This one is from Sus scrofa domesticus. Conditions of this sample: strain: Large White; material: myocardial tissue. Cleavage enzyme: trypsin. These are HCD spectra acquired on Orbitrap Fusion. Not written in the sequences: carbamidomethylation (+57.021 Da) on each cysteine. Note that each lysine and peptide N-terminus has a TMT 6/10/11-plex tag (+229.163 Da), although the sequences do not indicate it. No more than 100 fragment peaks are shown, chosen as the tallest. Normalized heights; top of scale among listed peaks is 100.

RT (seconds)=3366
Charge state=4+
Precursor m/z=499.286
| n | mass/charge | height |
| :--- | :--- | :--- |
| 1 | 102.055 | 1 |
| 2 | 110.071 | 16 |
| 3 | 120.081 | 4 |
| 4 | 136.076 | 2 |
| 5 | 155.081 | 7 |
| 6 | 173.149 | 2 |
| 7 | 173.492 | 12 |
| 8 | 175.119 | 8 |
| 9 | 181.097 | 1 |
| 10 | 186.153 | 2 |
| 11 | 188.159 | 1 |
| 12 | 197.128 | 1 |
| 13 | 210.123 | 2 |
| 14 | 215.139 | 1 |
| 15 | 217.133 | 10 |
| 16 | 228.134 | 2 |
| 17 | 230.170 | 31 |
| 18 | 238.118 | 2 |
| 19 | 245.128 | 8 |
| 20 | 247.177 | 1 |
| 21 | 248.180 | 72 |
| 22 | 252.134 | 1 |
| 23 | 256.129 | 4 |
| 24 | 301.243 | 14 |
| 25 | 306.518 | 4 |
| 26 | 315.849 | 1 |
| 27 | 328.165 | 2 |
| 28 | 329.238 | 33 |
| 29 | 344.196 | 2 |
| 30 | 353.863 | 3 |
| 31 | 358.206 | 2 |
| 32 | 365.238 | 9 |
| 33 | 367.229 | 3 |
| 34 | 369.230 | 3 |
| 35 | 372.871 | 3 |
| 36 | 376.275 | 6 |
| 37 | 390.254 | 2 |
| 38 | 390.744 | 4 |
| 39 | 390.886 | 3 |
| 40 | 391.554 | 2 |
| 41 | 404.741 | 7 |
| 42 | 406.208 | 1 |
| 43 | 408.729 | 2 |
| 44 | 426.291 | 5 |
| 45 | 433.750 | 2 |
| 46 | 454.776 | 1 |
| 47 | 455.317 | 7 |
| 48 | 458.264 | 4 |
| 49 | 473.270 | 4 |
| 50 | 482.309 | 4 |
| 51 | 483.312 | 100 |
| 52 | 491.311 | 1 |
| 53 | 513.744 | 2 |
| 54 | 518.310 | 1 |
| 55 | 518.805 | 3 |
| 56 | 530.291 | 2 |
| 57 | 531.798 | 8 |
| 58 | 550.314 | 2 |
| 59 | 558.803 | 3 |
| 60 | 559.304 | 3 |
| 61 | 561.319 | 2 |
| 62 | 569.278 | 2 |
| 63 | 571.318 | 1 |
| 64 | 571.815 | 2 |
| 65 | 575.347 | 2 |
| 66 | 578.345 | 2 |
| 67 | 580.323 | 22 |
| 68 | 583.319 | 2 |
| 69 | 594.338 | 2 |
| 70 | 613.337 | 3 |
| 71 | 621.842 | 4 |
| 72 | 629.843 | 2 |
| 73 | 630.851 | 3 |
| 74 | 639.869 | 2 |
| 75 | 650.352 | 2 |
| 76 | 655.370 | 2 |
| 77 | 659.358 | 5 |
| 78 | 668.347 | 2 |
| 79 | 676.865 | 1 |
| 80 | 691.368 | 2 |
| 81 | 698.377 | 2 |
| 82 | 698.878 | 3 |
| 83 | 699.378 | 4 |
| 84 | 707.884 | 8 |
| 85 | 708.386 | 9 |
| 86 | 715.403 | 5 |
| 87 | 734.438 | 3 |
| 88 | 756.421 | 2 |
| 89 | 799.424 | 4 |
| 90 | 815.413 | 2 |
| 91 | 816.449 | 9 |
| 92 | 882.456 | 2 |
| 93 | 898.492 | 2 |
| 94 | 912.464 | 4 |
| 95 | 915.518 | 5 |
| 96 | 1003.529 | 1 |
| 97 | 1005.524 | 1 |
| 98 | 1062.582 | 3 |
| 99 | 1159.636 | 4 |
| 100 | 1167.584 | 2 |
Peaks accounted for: y(1) +R at 175.12 | y(3)^2 +GE at 181.10 | y(12)^2 at 707.88 | b(1) +V at 329.24 | b(2) +P at 426.29 | b(3) +G at 483.31 | y(12)-H2O^2 at 698.88 | y(12)-NH3^2 at 699.38 | a(1) at 301.24 | a(3) at 455.32 | int(PGP) at 252.13 | imm(E) at 102.06 | cleaved tag at 230.17 | y(12)^2 isotope at 708.39
Potential peptides:
1) VPGPVTGQAVRWRGER (90%)
Elemental formula: C85[13C]4H145N28[15N]O23 | Calculated monoisotopic mass: 1993.1173 Da | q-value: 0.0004 | Taxon: Sus scrofa | Order not shown by the fragments: V5-R13, G14-E15